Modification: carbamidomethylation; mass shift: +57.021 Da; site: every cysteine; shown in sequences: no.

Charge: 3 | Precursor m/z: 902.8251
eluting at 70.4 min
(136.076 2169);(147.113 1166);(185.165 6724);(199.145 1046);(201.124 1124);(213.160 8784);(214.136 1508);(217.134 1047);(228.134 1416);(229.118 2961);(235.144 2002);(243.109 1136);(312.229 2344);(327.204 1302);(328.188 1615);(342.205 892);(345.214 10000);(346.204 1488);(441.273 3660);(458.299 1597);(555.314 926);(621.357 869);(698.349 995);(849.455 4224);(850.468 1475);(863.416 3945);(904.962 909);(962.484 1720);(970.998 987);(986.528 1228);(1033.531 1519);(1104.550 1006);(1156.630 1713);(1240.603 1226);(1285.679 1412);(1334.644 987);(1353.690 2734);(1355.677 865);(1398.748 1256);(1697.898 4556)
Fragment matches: 136.076 Imm-Y, 147.113 y1, 185.165 a2, 201.124 VE-CO internal, 213.160 b2, 228.134 NL internal, 229.118 VE internal, 243.109 NQ internal, 312.229 b3, 327.204 y3-H2O, 328.188 y3-NH3, 342.205 IVE internal, 345.214 y3, 441.273 b4, 458.299 y4, 621.357 y5, 849.455 y15 2+, 904.962 y16-NH3 2+, 986.528 y8, 1156.630 y10, 1285.679 y11, 1398.748 y12, 1697.898 y15
Best candidate: VIVEVNLNQPMALEGLHDIYIPTK - very high, 99%
PTMs: none
Chemical formula: C123H200N30O36S
Bonds covered: 12 of 23
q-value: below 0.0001
Protein: Acetyl-CoA hydrolase/transferase family protein (BruAb1_1062, Q57D74)
Position in protein: 160-183
Species: Brucella abortus

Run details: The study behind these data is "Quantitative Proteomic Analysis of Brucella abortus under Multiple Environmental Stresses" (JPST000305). The sample was sourced from Brucella abortus. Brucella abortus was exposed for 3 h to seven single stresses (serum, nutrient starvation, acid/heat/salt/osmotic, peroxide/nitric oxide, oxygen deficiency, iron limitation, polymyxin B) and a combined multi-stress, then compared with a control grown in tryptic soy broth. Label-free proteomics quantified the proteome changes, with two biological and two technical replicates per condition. The sample: strain: 104-M; material: cells. The peptides come from proteins digested with trypsin. What were the spectra measured on? Q Exactive.